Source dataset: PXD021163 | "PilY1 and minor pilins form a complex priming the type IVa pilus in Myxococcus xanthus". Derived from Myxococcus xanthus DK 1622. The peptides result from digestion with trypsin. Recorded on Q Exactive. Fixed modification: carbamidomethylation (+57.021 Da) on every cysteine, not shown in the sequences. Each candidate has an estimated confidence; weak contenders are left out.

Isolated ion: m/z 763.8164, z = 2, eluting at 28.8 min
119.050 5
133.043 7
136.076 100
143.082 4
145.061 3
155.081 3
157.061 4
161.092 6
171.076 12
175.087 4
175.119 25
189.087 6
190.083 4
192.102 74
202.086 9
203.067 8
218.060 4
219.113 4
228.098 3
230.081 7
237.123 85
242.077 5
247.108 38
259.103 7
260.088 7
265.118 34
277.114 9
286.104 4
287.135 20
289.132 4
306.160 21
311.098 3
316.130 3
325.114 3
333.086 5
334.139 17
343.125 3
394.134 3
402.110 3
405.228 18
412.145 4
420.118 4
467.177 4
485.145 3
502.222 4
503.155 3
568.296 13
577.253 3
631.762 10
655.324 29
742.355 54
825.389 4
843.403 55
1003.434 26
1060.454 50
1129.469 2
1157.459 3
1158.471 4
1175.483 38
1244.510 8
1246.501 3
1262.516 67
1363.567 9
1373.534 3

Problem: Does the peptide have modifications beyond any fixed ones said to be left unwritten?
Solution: Yes, the peptide has deamidation on N4.

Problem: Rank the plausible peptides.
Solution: YTSN[Deamidated]GCTSSYVMR
Confidence: very strong

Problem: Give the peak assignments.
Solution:
mz,ion
133.043,immonium C(cam)
136.076,immonium Y
161.092,TS-CO internal
171.076,TS-H2O internal
175.119,y1
189.087,TS internal
203.067,SN[Deamidated] internal
218.060,GC internal
237.123,a2
242.077,SN[Deamidated]G-H2O internal
247.108,b2-H2O
260.088,SN[Deamidated]G internal
265.118,b2
289.132,y2-NH3
306.160,y2
333.086,N[Deamidated]GC internal
334.139,b3-H2O
405.228,y3
420.118,SN[Deamidated]GC internal
467.177,b4
502.222,y8++
568.296,y4
631.762,y11++
655.324,y5
742.355,y6
825.389,y7-H2O
843.403,y7
1003.434,y8
1060.454,y9
1175.483,y10
1244.510,y11-H2O
1262.516,y11
1363.567,y12

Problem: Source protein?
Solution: Putative lipoprotein MlpA (mlpA, P38371), residues 169 to 181 (not unique: other genes encoding it, 1).

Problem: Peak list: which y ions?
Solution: y1, y2, y3, y4, y5, y6, y7, y8, y9, y10, y11 and y12.

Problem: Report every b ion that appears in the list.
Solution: b2 and b4.